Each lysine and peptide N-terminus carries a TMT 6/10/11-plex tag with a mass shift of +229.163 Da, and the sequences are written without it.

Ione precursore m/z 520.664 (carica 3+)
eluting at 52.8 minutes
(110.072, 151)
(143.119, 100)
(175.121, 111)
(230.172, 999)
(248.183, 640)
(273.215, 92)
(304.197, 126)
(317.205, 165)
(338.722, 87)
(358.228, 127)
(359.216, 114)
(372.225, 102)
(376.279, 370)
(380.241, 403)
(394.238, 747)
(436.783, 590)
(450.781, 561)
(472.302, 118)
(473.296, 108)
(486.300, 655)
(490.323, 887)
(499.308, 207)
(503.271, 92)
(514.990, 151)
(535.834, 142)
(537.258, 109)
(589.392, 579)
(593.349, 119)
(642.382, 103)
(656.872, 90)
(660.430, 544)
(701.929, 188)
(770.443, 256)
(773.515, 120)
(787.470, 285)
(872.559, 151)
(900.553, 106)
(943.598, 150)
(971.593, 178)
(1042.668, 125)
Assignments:
  376.28 y1 +K
  490.32 y2 +N
  589.39 y3 +V
  660.43 y4 +A
  773.52 y5 +L
  787.47 b5
  394.24 b5^2
  900.55 b6 +L
  450.78 b6^2
  971.59 b7 +A
  486.30 b7^2
  535.83 b8^2 +V
  473.30 y2-NH3
  642.38 b4-NH3
  770.44 b5-NH3
  872.56 a6
  943.60 a7
  514.99 precursor-NH3^3
  230.17 cleaved tag
Peptide: RTATQLAVNK [secure]
Modifications: only the fixed ones
Molecular formula: C62[13C]8H124N18[15N]2O19
Intensity explained: 65%
Bonds covered: 5 of 9
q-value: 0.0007
Neutral mass: 1558.970 Da

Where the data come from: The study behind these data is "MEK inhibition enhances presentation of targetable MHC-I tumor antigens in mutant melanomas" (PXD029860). Species sampled: Homo sapiens. Sample conditions: strain: SK-MEL-28; material: melanoma cells. Digested with trypsin. Acquired on Orbitrap Exploris 480 with HCD.